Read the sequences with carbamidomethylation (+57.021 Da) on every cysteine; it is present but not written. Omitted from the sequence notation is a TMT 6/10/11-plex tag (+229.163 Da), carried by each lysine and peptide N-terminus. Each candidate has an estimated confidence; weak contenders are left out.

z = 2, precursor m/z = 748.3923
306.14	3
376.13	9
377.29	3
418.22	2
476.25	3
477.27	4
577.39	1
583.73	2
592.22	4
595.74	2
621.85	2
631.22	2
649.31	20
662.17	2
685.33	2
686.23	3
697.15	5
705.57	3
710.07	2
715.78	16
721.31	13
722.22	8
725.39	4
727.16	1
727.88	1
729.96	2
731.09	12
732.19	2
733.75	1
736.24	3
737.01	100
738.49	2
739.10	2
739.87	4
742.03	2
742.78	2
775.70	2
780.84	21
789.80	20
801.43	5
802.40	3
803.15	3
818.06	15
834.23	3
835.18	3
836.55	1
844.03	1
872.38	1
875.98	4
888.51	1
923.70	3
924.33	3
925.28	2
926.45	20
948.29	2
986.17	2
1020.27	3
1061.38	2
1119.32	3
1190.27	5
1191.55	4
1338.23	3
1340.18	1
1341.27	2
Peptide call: FVTQENIEMR
Confidence in the match: 0.90
Alternatives: none close
PTMs: only the fixed ones | Theoretical neutral mass: 1494.7704 Da | Bonds covered: 5 of 9 | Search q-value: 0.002 | Stretches of unproven order: T3-E5, N6-I7, M9-R10
Matched peaks:
m/z 306.14: y2
m/z 476.25: b2
m/z 662.17: y5
m/z 834.23: b5
m/z 1020.27: y8
m/z 1061.38: b7
m/z 1119.32: y9
m/z 1190.27: b8

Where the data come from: Organisms in this study: Homo sapiens and Mus musculus. Sample conditions: material: hippocampus; tmt channels: Ubqln2 knockout and wild type littermates mixed; method: TMT10-plex SPS-MS3, Orbitrap Fusion; fraction: 5. The protein sample was treated with trypsin for digestion. The technique used to fragment the peptides was CID. Fragment tolerance: 0.5 m/z.